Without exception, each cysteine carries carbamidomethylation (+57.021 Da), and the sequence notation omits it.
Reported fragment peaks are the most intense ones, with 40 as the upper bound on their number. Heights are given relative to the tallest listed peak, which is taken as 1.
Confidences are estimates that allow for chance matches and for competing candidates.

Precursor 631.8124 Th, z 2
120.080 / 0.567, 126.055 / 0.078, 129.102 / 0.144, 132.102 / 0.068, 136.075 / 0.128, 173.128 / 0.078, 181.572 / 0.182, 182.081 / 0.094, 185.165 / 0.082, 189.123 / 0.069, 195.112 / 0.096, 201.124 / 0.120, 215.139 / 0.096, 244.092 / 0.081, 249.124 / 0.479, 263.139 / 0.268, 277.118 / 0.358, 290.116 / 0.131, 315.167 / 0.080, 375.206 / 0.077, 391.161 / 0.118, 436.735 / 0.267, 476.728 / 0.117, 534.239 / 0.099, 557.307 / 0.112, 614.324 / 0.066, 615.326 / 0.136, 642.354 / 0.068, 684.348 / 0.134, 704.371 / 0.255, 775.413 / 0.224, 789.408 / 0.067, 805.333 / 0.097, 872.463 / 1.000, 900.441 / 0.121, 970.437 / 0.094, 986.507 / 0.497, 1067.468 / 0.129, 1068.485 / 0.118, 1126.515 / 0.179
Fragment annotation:
y1 +L: 132.102
y2 +G: 189.123
y5 +RPD: 557.307
y6 +F: 704.371
y7 +A: 775.413
y8 +P: 872.463
y8(2+): 436.735
y9 +N: 986.507
b2 +FE: 277.118
b3 +N: 391.161
a2: 249.124
int. EN: 244.092
int. PAFRPD: 684.348
immonium F: 120.080
Candidates: {"FENPAFRPDGL": "99%"}
PTMs: none
Calculated monoisotopic mass: 1261.6091 Da
Precursor error: +0.9 ppm
Explained intensity: 59%
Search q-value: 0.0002
From protein: Elongator complex protein 3 (ELP3, Q9H9T3)

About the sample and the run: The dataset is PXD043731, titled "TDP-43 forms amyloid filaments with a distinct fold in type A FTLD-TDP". The sample was sourced from Homo sapiens. Enzyme used for proteolysis: chymotrypsin. Acquisition: HCD on Orbitrap Eclipse.